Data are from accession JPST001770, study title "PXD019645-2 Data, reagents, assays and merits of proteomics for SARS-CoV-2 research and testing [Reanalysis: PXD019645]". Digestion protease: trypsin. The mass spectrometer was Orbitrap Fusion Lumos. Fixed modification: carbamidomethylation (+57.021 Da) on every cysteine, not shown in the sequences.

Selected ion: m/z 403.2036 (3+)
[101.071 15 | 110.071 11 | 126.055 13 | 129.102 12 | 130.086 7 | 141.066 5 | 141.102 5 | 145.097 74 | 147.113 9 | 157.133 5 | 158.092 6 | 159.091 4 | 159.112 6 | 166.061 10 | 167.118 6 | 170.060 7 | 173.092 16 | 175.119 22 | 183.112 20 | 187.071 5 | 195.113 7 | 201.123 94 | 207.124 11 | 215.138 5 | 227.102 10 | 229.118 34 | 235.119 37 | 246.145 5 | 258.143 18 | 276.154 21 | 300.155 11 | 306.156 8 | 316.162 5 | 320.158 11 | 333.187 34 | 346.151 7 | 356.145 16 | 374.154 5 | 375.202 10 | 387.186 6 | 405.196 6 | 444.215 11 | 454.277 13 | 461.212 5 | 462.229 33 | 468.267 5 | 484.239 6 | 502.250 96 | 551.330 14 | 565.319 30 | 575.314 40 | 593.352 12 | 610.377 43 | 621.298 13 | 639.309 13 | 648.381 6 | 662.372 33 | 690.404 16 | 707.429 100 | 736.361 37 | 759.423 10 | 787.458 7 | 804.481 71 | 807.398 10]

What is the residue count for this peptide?
The peptide is 11 residues long.

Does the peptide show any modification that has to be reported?
No, there is none to report.

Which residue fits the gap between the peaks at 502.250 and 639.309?
The observed gap, 137.059, agrees with the residue mass of histidine (H), 137.059.

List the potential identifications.
TADLAPHPEEK - 99%

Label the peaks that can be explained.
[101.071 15 [?] | 110.071 11 [imm H] | 126.055 13 [?] | 129.102 12 [y1-H2O+] | 130.086 7 [y1-NH3+] | 141.066 5 [?] | 141.102 5 [?] | 145.097 74 [a2+] | 147.113 9 [y1+] | 157.133 5 [?] | 158.092 6 [?] | 159.091 4 [?] | 159.112 6 [?] | 166.061 10 [?] | 167.118 6 [?] | 170.060 7 [?] | 173.092 16 [b2+] | 175.119 22 [?] | 183.112 20 [?] | 187.071 5 [?] | 195.113 7 [?] | 201.123 94 [?] | 207.124 11 [?] | 215.138 5 [?] | 227.102 10 [?] | 229.118 34 [?] | 235.119 37 [?] | 246.145 5 [?] | 258.143 18 [y2-H2O+] | 276.154 21 [y2+] | 300.155 11 [internal ADL] | 306.156 8 [internal APH] | 316.162 5 [?] | 320.158 11 [y5++] | 333.187 34 [?] | 346.151 7 [?] | 356.145 16 [internal PEE] | 374.154 5 [?] | 375.202 10 [?] | 387.186 6 [y3-H2O+] | 405.196 6 [y3+] | 444.215 11 [?] | 454.277 13 [?] | 461.212 5 [internal PHPE] | 462.229 33 [?] | 468.267 5 [?] | 484.239 6 [y4-H2O+] | 502.250 96 [y4+] | 551.330 14 [?] | 565.319 30 [?] | 575.314 40 [?] | 593.352 12 [?] | 610.377 43 [?] | 621.298 13 [y5-H2O+] | 639.309 13 [y5+] | 648.381 6 [?] | 662.372 33 [?] | 690.404 16 [?] | 707.429 100 [?] | 736.361 37 [y6+] | 759.423 10 [?] | 787.458 7 [?] | 804.481 71 [?] | 807.398 10 [y7+]]

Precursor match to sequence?
The calculated m/z is 403.2033, so the error is +0.7 ppm.

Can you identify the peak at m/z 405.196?
That peak, m/z 405.196, is y3+: the last 3 residues (EEK), charge 1+.

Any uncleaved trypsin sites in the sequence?
No, none.